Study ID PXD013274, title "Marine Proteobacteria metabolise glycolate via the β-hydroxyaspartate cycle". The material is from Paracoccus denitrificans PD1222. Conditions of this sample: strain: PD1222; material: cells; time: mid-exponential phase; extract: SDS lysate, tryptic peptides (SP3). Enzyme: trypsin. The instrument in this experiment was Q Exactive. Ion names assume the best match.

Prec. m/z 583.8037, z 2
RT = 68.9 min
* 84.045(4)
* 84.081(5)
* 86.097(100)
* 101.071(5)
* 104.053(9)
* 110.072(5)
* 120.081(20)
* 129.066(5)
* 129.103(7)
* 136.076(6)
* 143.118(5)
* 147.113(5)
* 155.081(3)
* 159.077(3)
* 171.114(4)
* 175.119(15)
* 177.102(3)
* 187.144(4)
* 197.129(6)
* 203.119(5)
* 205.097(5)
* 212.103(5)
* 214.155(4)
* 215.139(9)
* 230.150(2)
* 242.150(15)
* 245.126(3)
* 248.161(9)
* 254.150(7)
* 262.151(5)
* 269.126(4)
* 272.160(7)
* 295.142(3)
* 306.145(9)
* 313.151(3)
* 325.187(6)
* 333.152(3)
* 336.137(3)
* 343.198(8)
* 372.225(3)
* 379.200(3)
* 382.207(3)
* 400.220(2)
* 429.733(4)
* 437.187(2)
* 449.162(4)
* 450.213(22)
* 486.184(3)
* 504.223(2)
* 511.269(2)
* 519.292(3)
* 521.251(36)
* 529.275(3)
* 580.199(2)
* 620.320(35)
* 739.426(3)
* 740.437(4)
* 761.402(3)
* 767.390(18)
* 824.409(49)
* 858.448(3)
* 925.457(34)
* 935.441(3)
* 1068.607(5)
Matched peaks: 175.119 y1, 262.151 y2, 450.213 y4, 521.251 y5, 620.320 y6, 767.390 y7, 824.409 y8, 925.457 y9, 129.066 b2, 242.150 b3, 343.198 b4, 400.220 b5, 245.126 y2-NH3, 504.223 y5-NH3, 325.187 b4-H2O, 382.207 b5-H2O, 529.275 b6-H2O, 101.071 a2, 214.155 a3, 372.225 a5, 143.118 internal-GL-CO, 159.077 internal-TG, 171.114 internal-GL, 177.102 internal-GF-CO, 187.144 internal-LT-CO, 197.129 internal-LT-H2O, 205.097 internal-GF, 215.139 internal-LT, 254.150 internal-GLT-H2O, 272.160 internal-GLT, 306.145 internal-TGF, 86.097 immonium L/I, 104.053 immonium M, 120.081 immonium F
Sequence: AGLTGFVAGMSR
Confidence in the match: high
Modified residues: none; Molecular formula: C50H83N15O15S; Share of listed intensity explained: 80%; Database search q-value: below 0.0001; From protein: Short-chain dehydrogenase/reductase SDR (Pden_2349, A1B4J5); Residues: 159-170; Taxon: Paracoccus denitrificans